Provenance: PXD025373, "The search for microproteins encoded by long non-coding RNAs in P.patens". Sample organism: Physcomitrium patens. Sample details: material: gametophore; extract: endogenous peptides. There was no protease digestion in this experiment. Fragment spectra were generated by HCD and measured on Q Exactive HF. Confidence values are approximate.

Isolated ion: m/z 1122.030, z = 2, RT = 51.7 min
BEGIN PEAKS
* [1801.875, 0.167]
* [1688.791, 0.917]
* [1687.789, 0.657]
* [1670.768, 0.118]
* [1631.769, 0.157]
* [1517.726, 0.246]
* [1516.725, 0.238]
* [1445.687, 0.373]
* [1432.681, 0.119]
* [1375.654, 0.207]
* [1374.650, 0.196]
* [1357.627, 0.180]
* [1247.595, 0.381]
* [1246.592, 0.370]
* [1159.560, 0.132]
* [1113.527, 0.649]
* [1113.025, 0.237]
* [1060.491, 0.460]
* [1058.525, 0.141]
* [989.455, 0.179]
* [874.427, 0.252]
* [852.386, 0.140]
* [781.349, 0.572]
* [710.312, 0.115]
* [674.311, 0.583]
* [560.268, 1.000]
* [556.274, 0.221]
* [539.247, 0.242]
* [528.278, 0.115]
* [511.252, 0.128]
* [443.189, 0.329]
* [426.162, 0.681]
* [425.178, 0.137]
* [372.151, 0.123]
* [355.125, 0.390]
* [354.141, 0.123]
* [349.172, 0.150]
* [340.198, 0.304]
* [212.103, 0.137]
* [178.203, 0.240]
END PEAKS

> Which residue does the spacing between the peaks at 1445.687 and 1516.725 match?
Spacing 71.038 -> alanine (A), residue mass 71.037.

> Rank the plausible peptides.
- QAGDAIGNAAQSVADTVNPNKSD (confidence 0.99)

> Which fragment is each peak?
212.103 -> NP internal, 340.198 -> PNK internal, 349.172 -> y3, 354.141 -> b4-18, 355.125 -> b4-17, 372.151 -> b4, 425.178 -> b5-18, 426.162 -> b5-17, 443.189 -> b5, 528.278 -> a6, 539.247 -> b6-17, 556.274 -> b6, 560.268 -> y5, 674.311 -> y6, 710.312 -> b8-17, 781.349 -> b9-17, 852.386 -> b10-17, 874.427 -> y8, 989.455 -> y9, 1060.491 -> y10, 1113.025 -> parent-18^2, 1113.527 -> parent-17^2, 1159.560 -> y11, 1246.592 -> y12, 1247.595 -> y12 isotope, 1357.627 -> y13-17, 1374.650 -> y13, 1375.654 -> y13 isotope, 1445.687 -> y14, 1516.725 -> y15, 1517.726 -> y15 isotope, 1670.768 -> y17-17, 1687.789 -> y17, 1688.791 -> y17 isotope

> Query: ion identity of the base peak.
It is y5 at m/z 560.268: the last 5 residues (PNKSD), charge 1+.

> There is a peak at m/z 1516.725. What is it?
The ion observed at m/z 1516.725 is y15. It represents the last 15 residues (AAQSVADTVNPNKSD), charge 1+.

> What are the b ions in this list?
b4, b5 and b6.

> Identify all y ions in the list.
y3, y5, y6, y8, y9, y10, y11, y12, y13, y14, y15 and y17.